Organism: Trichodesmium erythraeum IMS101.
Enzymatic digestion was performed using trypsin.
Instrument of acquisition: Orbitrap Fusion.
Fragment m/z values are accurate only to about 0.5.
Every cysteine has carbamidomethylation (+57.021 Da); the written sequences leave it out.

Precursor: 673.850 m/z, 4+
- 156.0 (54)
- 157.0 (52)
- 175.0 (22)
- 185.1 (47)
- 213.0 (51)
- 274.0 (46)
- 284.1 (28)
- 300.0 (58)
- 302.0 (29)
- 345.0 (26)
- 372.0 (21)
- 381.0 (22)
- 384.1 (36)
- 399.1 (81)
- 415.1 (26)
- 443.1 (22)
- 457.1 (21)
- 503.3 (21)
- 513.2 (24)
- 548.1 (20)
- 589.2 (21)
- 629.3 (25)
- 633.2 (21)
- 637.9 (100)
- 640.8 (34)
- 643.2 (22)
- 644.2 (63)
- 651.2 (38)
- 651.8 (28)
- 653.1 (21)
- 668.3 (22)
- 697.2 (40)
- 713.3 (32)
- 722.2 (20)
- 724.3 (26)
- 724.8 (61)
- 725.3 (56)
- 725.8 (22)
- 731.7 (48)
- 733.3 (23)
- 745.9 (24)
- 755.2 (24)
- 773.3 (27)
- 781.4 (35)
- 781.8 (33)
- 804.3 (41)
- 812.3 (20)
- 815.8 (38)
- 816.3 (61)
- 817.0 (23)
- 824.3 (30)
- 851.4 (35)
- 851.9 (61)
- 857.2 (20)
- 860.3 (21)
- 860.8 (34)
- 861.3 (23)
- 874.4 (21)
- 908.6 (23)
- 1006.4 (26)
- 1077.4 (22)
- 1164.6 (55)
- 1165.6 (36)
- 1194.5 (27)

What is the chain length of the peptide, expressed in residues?
The peptide is 25 residues long.

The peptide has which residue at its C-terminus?
H, histidine.

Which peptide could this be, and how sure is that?
AIAQLKPDVEVHFISAVTENMVSGH
Reliability: 99%
Next best: n/a

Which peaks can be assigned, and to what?
156.0 y1, 185.1 b2, 213.0 y2, 300.0 y3, 381.0 y4-H2O, 384.1 b4, 399.1 y4, 640.8 b18+++, 644.2 y6, 651.2 b12++, 724.8 b13++, 755.2 y7-H2O, 773.3 y7, 781.4 b14++, 851.4 b16-H2O++, 857.2 y8-NH3, 860.8 b16++, 874.4 y8, 1164.6 b11, 1165.6 b11 isotope

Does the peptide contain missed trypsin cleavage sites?
The peptide contains none.

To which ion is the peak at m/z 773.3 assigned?
At m/z 773.3 the ion is y7, which denotes the last 7 residues (ENMVSGH), charge 1+.